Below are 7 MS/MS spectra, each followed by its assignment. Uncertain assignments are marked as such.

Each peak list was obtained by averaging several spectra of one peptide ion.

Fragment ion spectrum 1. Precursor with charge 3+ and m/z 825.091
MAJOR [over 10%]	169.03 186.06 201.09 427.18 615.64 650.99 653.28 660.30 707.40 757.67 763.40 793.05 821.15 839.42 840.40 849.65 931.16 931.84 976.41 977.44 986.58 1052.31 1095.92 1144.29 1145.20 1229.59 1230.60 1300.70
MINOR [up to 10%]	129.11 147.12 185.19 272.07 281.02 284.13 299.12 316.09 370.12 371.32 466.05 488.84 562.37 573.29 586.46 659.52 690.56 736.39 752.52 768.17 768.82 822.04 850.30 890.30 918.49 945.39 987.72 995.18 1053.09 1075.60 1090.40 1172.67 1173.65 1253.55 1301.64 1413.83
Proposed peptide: GQPSNQ(deam)YGGGLLAGPVHSVGPQVPR (confidence 0.50); alternatively GQPSN(deam)QYGGGLLAGPVHSVGPQVPR (confidence 0.45)
Positional isomers that this scan does not fully resolve.
Peak annotations (top candidate):
272.07,y2
371.32,y3
299.12,y5++
653.28,y6
752.52,y7
839.42,y8
976.41,y9
488.84,y9++
1075.60,y10
1172.67,y11
1229.59,y12
1300.70,y13
650.99,y13++
1413.83,y14
707.40,y14++
821.15,y17++
849.65,y18++
931.16,y19++
1095.92,y22++
763.40,y23+++
186.06,b2
370.12,b4
890.30,b9
986.58,y20-H2O++
169.03,b2-NH3
1052.31,b22++ or y21++
840.40,y8 isotope
1173.65,y11 isotope
1230.60,y12 isotope

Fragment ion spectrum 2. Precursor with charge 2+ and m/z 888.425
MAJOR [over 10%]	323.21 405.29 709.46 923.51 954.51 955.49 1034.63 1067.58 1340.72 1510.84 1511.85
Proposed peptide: GAHGLC(cam)ILTEWDEFK (confidence 0.90)
Calculated monoisotopic mass: 1774.8349 Da
Peak annotations:
954.51,y7
1067.58,y8
1340.72,y10
1510.84,y12
323.21,b4
709.46,b7
923.51,b9
405.29,y3-H2O
1034.63,b10-H2O
955.49,y7 isotope
1511.85,y12 isotope

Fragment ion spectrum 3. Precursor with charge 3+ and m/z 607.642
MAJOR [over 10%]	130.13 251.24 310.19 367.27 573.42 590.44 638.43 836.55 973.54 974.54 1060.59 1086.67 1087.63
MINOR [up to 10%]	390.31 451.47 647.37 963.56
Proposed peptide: HIRPC(cam)PPDIPATDGFK (confidence 0.90)
Calculated monoisotopic mass: 1819.9039 Da
Peak annotations:
638.43,y6
963.56,y9
1060.59,y10
251.24,b2
973.54,b8
1086.67,b9
130.13,y1-NH3
390.31,b3-NH3
647.37,b5-NH3
974.54,b8 isotope
1087.63,b9 isotope

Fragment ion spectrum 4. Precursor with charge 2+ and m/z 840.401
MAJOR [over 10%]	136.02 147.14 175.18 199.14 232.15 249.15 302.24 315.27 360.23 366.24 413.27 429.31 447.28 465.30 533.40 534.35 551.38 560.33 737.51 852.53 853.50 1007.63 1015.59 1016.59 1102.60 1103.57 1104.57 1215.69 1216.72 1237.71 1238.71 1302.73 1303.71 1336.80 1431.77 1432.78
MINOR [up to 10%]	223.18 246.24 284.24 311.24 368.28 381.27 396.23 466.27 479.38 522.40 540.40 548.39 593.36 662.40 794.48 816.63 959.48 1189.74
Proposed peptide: FTESISYDWQLYK (confidence 0.99)
Calculated monoisotopic mass: 1678.7879 Da
Peak annotations:
147.14,y1
551.38,y4
737.51,y5
852.53,y6
1015.59,y7
1102.60,y8
1215.69,y9
1302.73,y10
1431.77,y11
249.15,b2
465.30,b4
533.40,y4-H2O
534.35,y4-NH3
232.15,b2-NH3
360.23,b3-H2O
447.28,b4-H2O
560.33,b5-H2O
136.02,imm(Y)
466.27,b4 isotope
853.50,y6 isotope
1016.59,y7 isotope
1103.57,y8 isotope
1216.72,y9 isotope
1303.71,y10 isotope
1432.78,y11 isotope

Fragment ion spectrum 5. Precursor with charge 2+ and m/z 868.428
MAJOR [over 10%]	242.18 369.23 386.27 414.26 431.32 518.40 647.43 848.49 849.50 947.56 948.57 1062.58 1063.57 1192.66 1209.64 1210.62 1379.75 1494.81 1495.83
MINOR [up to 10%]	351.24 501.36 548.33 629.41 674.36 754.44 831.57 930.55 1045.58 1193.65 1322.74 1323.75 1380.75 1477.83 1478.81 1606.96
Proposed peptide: IQDGIFDVSNESNGIK (confidence 0.99)
Calculated monoisotopic mass: 1734.8424 Da
Peak annotations:
431.32,y4
518.40,y5
647.43,y6
848.49,y8
947.56,y9
1062.58,y10
1209.64,y11
1322.74,y12
1379.75,y13
1494.81,y14
242.18,b2
414.26,b4
674.36,b6
501.36,y5-NH3
629.41,y6-H2O
831.57,y8-NH3
930.55,y9-NH3
1045.58,y10-NH3
1192.66,y11-NH3
1477.83,y14-NH3
386.27,a4
849.50,y8 isotope
948.57,y9 isotope
1063.57,y10 isotope
1193.65,y11-NH3 isotope
1210.62,y11 isotope
1323.75,y12 isotope
1380.75,y13 isotope
1478.81,y14-NH3 isotope
1495.83,y14 isotope

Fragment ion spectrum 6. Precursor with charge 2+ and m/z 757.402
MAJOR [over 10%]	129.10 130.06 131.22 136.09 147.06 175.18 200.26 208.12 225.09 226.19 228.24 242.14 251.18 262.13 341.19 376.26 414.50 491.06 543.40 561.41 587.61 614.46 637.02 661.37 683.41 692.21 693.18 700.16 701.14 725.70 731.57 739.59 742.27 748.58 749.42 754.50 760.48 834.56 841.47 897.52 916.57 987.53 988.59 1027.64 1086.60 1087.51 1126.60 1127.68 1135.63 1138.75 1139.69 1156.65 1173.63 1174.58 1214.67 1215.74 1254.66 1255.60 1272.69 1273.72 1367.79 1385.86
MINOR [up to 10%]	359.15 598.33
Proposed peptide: IQVSVARPTADNDK (confidence 0.99)
Calculated monoisotopic mass: 1512.7896 Da
Peak annotations:
147.06,y1
262.13,y2
376.26,y3
760.48,y7
916.57,y8
987.53,y9
1086.60,y10
1173.63,y11
587.61,y11++
1272.69,y12
637.02,y12++
701.14,y13++
242.14,b2
341.19,b3
598.33,b6
754.50,b7
1138.75,b11
1367.79,b13
129.10,y1-H2O
359.15,y3-NH3
1254.66,y12-H2O
225.09,b2-NH3
834.56,b8-NH3
748.58,precursor-H2O++
988.59,y9 isotope
1087.51,y10 isotope
1139.69,b11 isotope
1174.58,y11 isotope
1273.72,y12 isotope

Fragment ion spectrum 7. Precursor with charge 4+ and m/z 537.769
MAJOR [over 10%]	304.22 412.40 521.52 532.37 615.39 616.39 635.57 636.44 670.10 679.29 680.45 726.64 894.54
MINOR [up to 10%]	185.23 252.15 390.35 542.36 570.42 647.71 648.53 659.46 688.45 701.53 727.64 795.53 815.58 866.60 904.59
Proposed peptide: FDRPAVHAFLDSLM(ox)DLER (confidence 0.90)
Calculated monoisotopic mass: 2147.0470 Da
Peak annotations:
304.22,y2
532.37,y4
679.29,y5
412.40,b7++
894.54,b8
635.57,b11++
570.42,b5-NH3
670.10,b12-H2O++
726.64,b13-H2O++
795.53,a7
521.52,b9++ or y13+++
680.45,y5 isotope

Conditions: The sample originates from Zea mays. The method of fragmentation was HCD. Fragment m/z values are accurate only to about 0.5.